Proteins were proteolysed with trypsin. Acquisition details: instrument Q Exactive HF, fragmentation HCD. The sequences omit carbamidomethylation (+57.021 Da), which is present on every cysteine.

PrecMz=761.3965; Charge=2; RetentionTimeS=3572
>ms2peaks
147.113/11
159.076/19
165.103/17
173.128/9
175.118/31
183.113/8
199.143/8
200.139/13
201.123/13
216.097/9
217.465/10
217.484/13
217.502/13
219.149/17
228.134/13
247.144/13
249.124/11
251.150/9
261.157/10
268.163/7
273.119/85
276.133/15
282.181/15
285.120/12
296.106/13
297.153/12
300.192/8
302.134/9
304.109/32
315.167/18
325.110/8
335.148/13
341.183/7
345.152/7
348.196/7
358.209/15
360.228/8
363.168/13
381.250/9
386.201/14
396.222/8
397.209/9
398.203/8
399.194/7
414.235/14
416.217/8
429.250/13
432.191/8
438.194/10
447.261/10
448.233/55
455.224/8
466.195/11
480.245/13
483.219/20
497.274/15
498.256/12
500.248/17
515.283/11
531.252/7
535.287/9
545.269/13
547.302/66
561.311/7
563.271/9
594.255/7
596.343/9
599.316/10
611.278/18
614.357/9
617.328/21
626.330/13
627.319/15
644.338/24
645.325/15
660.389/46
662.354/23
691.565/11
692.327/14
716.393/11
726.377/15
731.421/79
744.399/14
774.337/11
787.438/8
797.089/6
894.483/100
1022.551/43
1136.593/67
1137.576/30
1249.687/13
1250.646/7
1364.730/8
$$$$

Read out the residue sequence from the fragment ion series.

At charge 2+, a precursor m/z of 761.3965 gives a neutral mass of 1520.778 Da.

y series, C-terminal residue first, counted from water plus a proton (19.018):
y1 175.118: +156.100 = R
y2 335.148: +160.030 = C(+57.02)
y3 448.233: +113.085 = L/I
y4 547.302: +99.069 = V
y5 660.389: +113.087 = L/I
y6 731.421: +71.032 = A
y7 894.483: +163.062 = Y
y8 1022.551: +128.068 = Q
y9 1136.593: +114.042 = N
y10 1249.687: +113.094 = L/I
From the final y ion to the whole peptide (MH+): 272.10 = an open gap

b ions, from the N-terminus, starting at a proton (1.007):
b2 159.076: +158.069 = perhaps A + S, or G + T (order unknown)
b3 273.119: +114.043 = N
b4 386.201: +113.082 = L/I
b5 500.248: +114.047 = N

Reading, N- to C-terminus: <158.069>NLNQYALVLCR (unresolved stretches are given as masses). Mass does not tell L from I, so L stands for either.

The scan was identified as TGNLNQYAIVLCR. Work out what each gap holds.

158.069 Da is TG, whose residues add up to 158.069.
Peptide mass: 1520.777 Da (calculated).

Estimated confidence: 99%
Identified fragments:
175.118: y1
335.148: y2
448.233: y3
547.302: y4
660.389: y5
731.421: y6
894.483: y7
1022.551: y8
1136.593: y9
1249.687: y10
159.076: b2
273.119: b3
386.201: b4
500.248: b5
483.219: b5-NH3
611.278: b6-NH3
774.337: b7-NH3
358.209: a4
200.139: int NL-CO
228.134: int NL
363.168: int QYA
447.261: int YAIV